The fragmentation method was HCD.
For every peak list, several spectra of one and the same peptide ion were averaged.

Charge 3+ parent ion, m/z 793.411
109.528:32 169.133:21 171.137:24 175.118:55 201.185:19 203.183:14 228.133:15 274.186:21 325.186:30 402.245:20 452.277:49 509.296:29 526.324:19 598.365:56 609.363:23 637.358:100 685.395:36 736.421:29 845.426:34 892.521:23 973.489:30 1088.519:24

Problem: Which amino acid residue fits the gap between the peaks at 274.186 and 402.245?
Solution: That is a gap of 128.059, so it matches glutamine (Q) (residue mass 128.059).

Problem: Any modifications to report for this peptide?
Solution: Yep: an iTRAQ 8-plex tag on the N-terminus and carbamidomethylation on C13.

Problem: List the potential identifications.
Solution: (itraq8)-FGQVGVGNNLDQC(cam)SPVQVR
Match confidence: secure, 99%
Other candidates: -

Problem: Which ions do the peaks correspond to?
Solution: 175.118 -> y1 +R, 274.186 -> y2 +V, 402.245 -> y3 +Q, 598.365 -> y5 +PV, 685.395 -> y6 +S, 845.426 -> y7 +C(cam), 973.489 -> y8 +Q, 1088.519 -> y9 +D, 452.277 -> b1 +(itraq8)-F, 509.296 -> b2 +G, 637.358 -> b3 +Q, 736.421 -> b4 +V, 892.521 -> b6 +GV, 609.363 -> a3, 228.133 -> internal-QV, 325.186 -> internal-PVQ

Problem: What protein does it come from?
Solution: Ultraviolet-B receptor UVR8 (UVR8, Q9FN03), residues 305 to 323.